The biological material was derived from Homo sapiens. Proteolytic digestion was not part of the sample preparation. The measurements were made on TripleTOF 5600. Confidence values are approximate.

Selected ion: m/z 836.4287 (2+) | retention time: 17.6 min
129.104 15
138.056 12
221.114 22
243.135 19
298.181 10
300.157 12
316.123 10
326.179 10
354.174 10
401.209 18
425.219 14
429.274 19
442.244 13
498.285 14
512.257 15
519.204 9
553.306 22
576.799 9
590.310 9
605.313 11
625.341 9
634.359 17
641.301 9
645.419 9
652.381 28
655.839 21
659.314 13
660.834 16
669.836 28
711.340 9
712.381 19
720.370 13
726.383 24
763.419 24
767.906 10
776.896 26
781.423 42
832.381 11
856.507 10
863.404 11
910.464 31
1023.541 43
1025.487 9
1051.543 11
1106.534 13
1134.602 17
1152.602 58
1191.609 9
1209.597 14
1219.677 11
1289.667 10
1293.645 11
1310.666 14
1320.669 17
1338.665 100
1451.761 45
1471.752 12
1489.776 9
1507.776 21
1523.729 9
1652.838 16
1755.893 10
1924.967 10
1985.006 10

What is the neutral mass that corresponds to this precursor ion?
From (m/z − 1.00728) × 2 we get 1670.843 Da.

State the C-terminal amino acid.
Threonine (T)

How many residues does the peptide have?
Its length is 15 residues.

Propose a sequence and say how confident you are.
[-17.0265]-QGQKKVEELEGEITT, probability 99%

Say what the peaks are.
mz,ion
221.11,y2
243.14,int. EL
300.16,int. LEG
425.22,b4
553.31,b5
576.80,b10^2
605.31,b11^2
634.36,b6-18
652.38,b6
660.83,b12-18^2
669.84,b12^2
726.38,b13^2
763.42,b7-18
767.91,b14-18^2
776.90,b14^2
781.42,b7
910.46,b8
1023.54,b9
1152.60,b10
1191.61,b11-18
1209.60,b11
1310.67,a12
1320.67,b12-18
1338.67,b12
1451.76,b13

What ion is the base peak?
m/z 1338.665 is due to b12, that is, the first 12 residues (QGQKKVEELEGE), charge 1+.